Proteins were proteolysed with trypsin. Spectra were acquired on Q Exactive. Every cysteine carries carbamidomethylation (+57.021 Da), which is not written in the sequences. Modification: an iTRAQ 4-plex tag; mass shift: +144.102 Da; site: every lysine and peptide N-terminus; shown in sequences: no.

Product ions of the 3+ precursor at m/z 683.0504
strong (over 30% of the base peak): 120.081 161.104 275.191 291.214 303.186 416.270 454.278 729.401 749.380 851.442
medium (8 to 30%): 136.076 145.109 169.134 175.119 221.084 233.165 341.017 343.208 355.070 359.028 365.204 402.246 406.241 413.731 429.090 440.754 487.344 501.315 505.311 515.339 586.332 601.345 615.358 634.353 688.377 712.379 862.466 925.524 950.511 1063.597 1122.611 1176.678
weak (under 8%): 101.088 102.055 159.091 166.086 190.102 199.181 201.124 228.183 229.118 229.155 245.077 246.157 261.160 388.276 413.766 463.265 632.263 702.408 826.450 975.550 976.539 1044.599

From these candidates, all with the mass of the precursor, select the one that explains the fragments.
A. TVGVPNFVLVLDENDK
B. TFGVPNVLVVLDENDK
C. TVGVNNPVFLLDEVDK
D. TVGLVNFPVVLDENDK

Option C: TVGVNNPVFLLDEVDK. How many b and y ions does each candidate match? 5 for A, 3 for B, 15 for C and 5 for D.

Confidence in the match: 99%
Fragment annotation: 291.214 y1+ | 729.401 b6+ | 120.081 F immonium | 749.380 y5+ | 615.358 b5+ | 406.241 y2+ | 501.315 b4+ | 634.353 y4+ | 862.466 y6+ | 402.246 b3+ | 925.524 b8+ | 145.109 intact tag | 1122.611 y8+ | 505.311 y3+ | 712.379 b6-NH3+ | 975.550 y7+ | 102.055 E immonium | 246.157 b1+ | 826.450 b7+